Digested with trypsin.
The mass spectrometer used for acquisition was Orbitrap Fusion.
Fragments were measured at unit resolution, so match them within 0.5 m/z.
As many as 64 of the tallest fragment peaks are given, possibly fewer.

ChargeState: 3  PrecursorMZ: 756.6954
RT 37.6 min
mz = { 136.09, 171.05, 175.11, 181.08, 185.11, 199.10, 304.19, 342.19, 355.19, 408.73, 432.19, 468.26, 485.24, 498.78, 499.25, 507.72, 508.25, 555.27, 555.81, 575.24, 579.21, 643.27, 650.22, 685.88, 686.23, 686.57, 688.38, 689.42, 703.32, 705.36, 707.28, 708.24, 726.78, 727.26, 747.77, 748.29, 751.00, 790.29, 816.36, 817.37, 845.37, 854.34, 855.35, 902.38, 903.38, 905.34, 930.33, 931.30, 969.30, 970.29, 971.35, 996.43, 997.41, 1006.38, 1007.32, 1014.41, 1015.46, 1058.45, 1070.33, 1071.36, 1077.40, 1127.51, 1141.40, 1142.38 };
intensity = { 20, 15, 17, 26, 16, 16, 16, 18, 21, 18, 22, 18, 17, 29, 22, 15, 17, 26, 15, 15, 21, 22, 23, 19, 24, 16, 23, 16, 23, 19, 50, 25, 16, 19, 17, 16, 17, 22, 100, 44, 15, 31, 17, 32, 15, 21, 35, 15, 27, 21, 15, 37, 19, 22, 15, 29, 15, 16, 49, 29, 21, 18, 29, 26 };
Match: IPSAVGYQPTLATDM(ox)GSMQER
Est. probability: 0.45
Also possible: IPSAVGYQPTLATDM(ox)GAM(ox)QER (confidence 0.45)
Another sequence also explains some of the peaks.
Measured neutral mass: 2267.064 Da
Assignments for the leading candidate:
* 175.11 = y1 +R
* 304.19 = y2 +E
* 432.19 = y3 +Q
* 650.22 = y5 +SM
* 707.28 = y6 +G
* 854.34 = y7 +M(ox)
* 969.30 = y8 +D
* 485.24 = y8 2+
* 1070.33 = y9 +T
* 1141.40 = y10 +A
* 727.26 = y13 2+ +PTL
* 468.26 = b5
* 688.38 = b7 +GY
* 816.36 = b8 +Q
* 1014.41 = b10 +PT
* 507.72 = b10 2+
* 1127.51 = b11 +L
* 996.43 = b10-H2O
* 498.78 = b10-H2O 2+
* 555.27 = b11-H2O 2+
* 136.09 = immonium Y
* 708.24 = y6 isotope
* 817.37 = b8 isotope
* 855.35 = y7 isotope
* 970.29 = y8 isotope
* 997.41 = b10-H2O isotope
* 1015.46 = b10 isotope
* 1071.36 = y9 isotope
* 1142.38 = y10 isotope